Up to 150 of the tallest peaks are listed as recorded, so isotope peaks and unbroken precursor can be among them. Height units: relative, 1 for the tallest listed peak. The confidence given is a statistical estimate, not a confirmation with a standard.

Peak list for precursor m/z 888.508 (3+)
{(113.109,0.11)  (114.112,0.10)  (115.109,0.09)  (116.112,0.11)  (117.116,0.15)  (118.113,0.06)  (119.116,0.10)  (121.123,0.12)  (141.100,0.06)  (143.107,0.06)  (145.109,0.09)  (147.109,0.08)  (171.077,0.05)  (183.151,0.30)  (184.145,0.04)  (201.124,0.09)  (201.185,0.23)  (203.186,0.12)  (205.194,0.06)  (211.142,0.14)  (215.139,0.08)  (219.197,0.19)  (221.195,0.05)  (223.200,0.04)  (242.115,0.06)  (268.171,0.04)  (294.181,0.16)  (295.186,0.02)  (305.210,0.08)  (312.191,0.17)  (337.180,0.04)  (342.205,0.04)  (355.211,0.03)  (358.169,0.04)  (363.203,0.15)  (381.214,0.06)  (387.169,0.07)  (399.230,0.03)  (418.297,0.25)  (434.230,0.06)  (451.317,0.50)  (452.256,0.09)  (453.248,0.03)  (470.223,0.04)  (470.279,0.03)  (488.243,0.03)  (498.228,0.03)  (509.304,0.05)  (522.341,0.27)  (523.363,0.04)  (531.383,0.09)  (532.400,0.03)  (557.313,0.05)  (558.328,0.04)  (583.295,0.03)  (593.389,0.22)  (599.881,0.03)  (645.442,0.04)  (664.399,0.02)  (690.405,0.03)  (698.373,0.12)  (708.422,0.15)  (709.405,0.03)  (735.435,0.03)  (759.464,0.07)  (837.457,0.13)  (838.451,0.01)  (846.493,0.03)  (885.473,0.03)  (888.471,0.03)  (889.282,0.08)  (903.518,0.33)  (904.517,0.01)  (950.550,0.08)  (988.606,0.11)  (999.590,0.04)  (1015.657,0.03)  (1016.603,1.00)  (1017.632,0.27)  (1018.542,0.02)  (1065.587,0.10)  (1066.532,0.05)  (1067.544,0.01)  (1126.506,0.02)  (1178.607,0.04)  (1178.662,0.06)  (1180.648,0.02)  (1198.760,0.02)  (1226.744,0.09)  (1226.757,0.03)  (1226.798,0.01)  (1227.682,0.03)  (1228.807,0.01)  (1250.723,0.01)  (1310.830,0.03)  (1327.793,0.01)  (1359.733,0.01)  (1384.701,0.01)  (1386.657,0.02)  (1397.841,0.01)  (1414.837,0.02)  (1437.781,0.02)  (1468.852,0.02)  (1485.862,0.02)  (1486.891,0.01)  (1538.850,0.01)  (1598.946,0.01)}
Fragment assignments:
y1 451.317
y3 593.389
y4 708.422
y5 837.457
y6 950.550
y7 1065.587
y8 1178.662
y11 1437.781
b1 418.297
b2 531.383
b4 759.464
b5 846.493
b6 903.518
b7 1016.603
b9 1226.744
b10 1327.793
b11 1414.837
b12 1485.862
b13 1598.946
y4-H2O 690.405
b7-NH3 999.590
b12-NH3 1468.852
a7 988.606
LP-CO internal 183.151
LP internal 211.142
IT internal 215.139
PIT-H2O internal 294.181
PIT internal 312.191
IDL internal 342.205
tag reporter 113.109
tag reporter 114.112
tag reporter 115.109
tag reporter 116.112
tag reporter 117.116
tag reporter 118.113
tag reporter 119.116
tag reporter 121.123
PIT-H2O internal M+1 295.186
b6 M+1 904.517
Peptide matches:
  (itraq8)-ILNNSGLPITSAIDLEDAAK(itraq8) (confidence 0.99)
Modified residues: an iTRAQ 8-plex tag on the N-terminus and an iTRAQ 8-plex tag on K20; Elemental formula: C103[13C]14H199N29[15N]2O38; Theoretical neutral mass: 2662.5003 Da; Explained intensity: 58%; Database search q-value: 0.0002; Taxon: Homo sapiens; Measured neutral mass: 2662.502 Da; Residues the ladder does not order: P8-I9

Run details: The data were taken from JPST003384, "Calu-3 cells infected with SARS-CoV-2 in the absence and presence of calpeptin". Sample source (organism): Homo sapiens. Sample details: strain: Calu-3; material: cells. Digest: trypsin. Spectra from TripleTOF 5600.